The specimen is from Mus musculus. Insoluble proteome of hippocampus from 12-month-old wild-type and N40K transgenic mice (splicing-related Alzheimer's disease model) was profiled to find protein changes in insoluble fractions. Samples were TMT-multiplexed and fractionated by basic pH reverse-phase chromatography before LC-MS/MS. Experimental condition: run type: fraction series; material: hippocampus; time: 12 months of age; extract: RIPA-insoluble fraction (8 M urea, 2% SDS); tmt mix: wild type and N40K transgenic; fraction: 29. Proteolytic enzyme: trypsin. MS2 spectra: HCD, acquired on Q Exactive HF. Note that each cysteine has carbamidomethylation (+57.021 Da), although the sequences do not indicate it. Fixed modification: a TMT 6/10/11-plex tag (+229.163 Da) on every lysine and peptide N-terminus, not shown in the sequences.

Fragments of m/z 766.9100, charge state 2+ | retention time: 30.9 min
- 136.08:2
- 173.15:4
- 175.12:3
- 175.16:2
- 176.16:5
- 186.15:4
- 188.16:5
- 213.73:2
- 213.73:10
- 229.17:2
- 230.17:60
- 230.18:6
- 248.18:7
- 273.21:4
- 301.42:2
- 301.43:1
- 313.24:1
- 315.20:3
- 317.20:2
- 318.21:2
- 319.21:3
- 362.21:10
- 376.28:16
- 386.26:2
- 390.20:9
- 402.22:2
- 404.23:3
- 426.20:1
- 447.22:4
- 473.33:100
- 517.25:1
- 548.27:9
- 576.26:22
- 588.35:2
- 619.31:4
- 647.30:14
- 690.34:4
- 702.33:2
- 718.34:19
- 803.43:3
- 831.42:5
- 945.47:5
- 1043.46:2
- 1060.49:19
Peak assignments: 230.17 (cleaved tag), 362.21 (a1), 376.28 (y1), 390.20 (b1), 447.22 (b2), 473.33 (y2), 548.27 (a3), 576.26 (b3), 588.35 (y3), 619.31 (a4), 647.30 (b4), 690.34 (a5), 718.34 (b5), 803.43 (a6), 831.42 (b6), 945.47 (b7), 1043.46 (b8-NH3), 1060.49 (b8)
Putative peptide: CGEAALNDPK
Confidence: high, 99%
Modified residues: only the fixed ones; Formula: C59[13C]8H111N15[15N]2O21S; Calculated mass: 1531.8070 Da; Precursor error: -1.0 ppm; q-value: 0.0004; Source protein: Cullin-1 (Cul1, Q9WTX6); Location: 355-364; Species: Mus musculus; Neutral mass: 1531.805 Da; Residues the ladder does not order: none